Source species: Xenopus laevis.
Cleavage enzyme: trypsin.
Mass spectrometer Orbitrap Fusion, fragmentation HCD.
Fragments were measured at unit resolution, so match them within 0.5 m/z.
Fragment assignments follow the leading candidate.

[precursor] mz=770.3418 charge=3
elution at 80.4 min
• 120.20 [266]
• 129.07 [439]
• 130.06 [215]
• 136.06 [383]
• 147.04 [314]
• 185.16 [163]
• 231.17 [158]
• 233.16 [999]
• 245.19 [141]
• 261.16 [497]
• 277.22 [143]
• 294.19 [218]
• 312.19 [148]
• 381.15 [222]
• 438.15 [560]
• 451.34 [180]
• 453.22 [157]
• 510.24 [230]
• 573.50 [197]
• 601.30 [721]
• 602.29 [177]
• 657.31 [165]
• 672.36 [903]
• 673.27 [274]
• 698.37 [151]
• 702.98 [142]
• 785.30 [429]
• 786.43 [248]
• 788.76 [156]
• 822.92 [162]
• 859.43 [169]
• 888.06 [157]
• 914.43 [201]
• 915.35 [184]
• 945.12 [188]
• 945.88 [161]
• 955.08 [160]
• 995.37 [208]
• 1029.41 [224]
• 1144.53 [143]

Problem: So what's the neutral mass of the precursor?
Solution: (m/z − 1.00728) × 3 = 2308.004 Da.

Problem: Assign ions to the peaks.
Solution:
- a2, 233.16
- y6, 672.36
- y5, 601.30
- y4, 438.15
- b2, 261.16
- y1-H2O, 129.07
- y7, 785.30
- imm(Y), 136.06
- y1, 147.04
- y6 M+1, 673.27
- y7 M+1, 786.43
- y9, 1029.41
- y3, 381.15
- y2, 294.19
- y8, 914.43
- y5 M+1, 602.29
- y14²⁺, 788.76
- b13²⁺, 698.37
- y10, 1144.53

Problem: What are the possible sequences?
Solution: FILGSSEDNSDDDELAYGSFK
Confidence: 99%
Runners-up: none

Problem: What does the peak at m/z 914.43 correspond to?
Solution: The ion observed at m/z 914.43 is y8. It represents the last 8 residues (ELAYGSFK), charge 1+.

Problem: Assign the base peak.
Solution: Identity of m/z 233.16: a2 - the first 2 residues (FI), charge 1+, minus CO.

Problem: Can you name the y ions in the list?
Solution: y1, y2, y3, y4, y5, y6, y7, y8, y9, y10 and y14.

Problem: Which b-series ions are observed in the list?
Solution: b2 and b13.